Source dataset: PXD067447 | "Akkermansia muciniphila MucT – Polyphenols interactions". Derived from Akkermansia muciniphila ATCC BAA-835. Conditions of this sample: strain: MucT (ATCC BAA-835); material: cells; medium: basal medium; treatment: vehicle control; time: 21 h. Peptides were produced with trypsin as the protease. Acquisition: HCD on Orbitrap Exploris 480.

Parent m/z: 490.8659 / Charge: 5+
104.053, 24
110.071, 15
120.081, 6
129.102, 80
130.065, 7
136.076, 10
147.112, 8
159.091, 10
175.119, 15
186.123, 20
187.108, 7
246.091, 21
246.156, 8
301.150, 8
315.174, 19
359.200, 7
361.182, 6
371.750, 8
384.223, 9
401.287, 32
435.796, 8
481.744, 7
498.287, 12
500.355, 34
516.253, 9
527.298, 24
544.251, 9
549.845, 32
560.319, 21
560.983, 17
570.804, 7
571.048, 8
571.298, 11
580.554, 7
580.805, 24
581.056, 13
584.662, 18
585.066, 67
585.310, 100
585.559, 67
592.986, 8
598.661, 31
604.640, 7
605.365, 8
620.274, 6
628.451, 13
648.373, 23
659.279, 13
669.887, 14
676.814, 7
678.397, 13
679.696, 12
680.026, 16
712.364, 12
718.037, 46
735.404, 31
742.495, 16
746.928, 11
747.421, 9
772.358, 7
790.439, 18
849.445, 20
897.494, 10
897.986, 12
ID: LGKDGWDVSHQEPMKNKVLLR [firm]
Calculated monoisotopic mass: 2449.2900 Da
Precursor mass error: +1.3 ppm
Explained intensity: 39%
Cleavages seen: 14 of 20
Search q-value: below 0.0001
From protein: Non-specific serine/threonine protein kinase (Amuc_1769, B2UMN1)
Taxon: Akkermansia muciniphila
Interpreted peaks: {"104.053": "Imm-M", "110.071": "Imm-H", "159.091": "Imm-W", "175.119": "y1", "301.150": "internal GKD", "371.750": "y6 2+", "401.287": "y3", "435.796": "y7 2+", "498.287": "y12 3+", "500.355": "y4", "527.298": "y13 3+", "549.845": "y9 2+", "560.319": "y14 3+", "598.661": "y15 3+", "605.365": "y10-H2O 2+", "628.451": "y5", "669.887": "y11-NH3 2+", "676.814": "b12 2+", "678.397": "y11 2+", "679.696": "y17 3+", "680.026": "y17 3+ iso1", "718.037": "y18 3+", "742.495": "y6", "746.928": "y12 2+", "772.358": "b7", "790.439": "y13 2+", "897.494": "y15 2+"}